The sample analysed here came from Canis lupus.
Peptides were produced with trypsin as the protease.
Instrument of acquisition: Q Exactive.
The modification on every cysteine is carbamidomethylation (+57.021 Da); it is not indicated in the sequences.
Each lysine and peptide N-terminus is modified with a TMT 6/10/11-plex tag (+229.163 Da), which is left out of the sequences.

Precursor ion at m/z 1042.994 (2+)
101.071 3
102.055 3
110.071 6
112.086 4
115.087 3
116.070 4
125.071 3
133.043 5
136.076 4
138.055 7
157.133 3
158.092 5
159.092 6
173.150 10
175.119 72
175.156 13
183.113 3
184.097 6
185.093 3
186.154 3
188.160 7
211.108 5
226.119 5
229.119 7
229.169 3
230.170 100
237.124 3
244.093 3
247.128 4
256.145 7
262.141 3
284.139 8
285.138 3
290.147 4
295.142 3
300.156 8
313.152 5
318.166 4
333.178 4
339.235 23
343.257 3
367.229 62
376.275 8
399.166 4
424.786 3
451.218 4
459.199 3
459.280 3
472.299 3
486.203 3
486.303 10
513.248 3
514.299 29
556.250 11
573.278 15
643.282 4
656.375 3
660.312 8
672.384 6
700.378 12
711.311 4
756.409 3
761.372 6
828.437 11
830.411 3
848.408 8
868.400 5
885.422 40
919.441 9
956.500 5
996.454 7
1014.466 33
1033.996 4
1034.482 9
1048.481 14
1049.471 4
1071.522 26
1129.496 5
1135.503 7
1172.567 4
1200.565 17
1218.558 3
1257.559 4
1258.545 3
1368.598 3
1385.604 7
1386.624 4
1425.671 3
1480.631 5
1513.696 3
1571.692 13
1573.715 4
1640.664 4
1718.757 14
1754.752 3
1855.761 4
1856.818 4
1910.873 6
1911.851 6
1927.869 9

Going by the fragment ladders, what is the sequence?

The precursor ion at m/z 1042.994 carries charge 2+, so its neutral mass is 2083.973 Da.

From the C-terminus, the y series, with water plus one proton (19.018) as its origin:
y1 175.119: +156.101 = R
y2 290.147: +115.028 = D
y4 573.278: +283.131 = possibly P + W (order not shown)
y5 660.312: +87.034 = S
y7 885.422: +225.110 = possibly P + Q (order not shown)
y8 1014.466: +129.044 = E
y9 1129.496: +115.030 = D
y10 1257.559: +128.063 = Q
y11 1385.604: +128.045 = Q
y12 1571.692: +186.088 = W
y13 1718.757: +147.065 = F
Intact peptide (MH+) less the final y ion: 366.22 = H with the terminal +229.16

We read the b series from the N-terminus, starting from a proton (1.007):
b1 367.229: +366.222 = H with the terminal +229.16
b2 514.299: +147.070 = F
b3 700.378: +186.079 = W
b4 828.437: +128.059 = Q
b5 956.500: +128.063 = Q
b6 1071.522: +115.022 = D
b7 1200.565: +129.043 = E
b9 1425.671: +225.106 = possibly P + Q (order not shown)
b? 1910.873: +485.202 = a gap (residues unknown)
Subtract the last b ion from the whole peptide (MH+, less water): 156.10 = R

Result: HFWQQDE<gap 225.106>S<gap 283.131>DR, incomplete where a mass is shown.

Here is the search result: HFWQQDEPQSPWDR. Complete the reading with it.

Gap 225.106 -> PQ (225.111)
Gap 283.131 -> PW (283.132)
The whole peptide comes to 2083.970 Da, against 2083.973 measured.

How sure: almost certain
Identified fragments: 101.071 imm. Q; 102.055 imm. E; 110.071 imm. H; 112.086 imm. R-NH3; 158.092 y1-NH3; 159.092 imm. W; 175.119 y1; 185.093 SP internal; 226.119 PQ internal; 230.170 whole tag; 244.093 QD internal; 256.145 PW-CO internal; 284.139 PW internal; 290.147 y2; 295.142 PQS-H2O internal; 313.152 PQS internal; 339.235 a1; 367.229 b1; 399.166 PWD internal; 459.199 y3-NH3; 486.203 SPWD internal; 486.303 a2; 514.299 b2; 556.250 y4-NH3; 573.278 y4; 643.282 y5-NH3; 660.312 y5; 672.384 a3; 700.378 b3; 711.311 PQSPWD internal; 828.437 b4; 868.400 y7-NH3; 885.422 y7; 956.500 b5; 996.454 y8-H2O; 1014.466 y8; 1033.996 precursor-H2O++; 1034.482 precursor-NH3++; 1071.522 b6; 1129.496 y9; 1172.567 a7; 1200.565 b7; 1257.559 y10; 1385.604 y11; 1425.671 b9; 1571.692 y12; 1718.757 y13; 1910.873 b13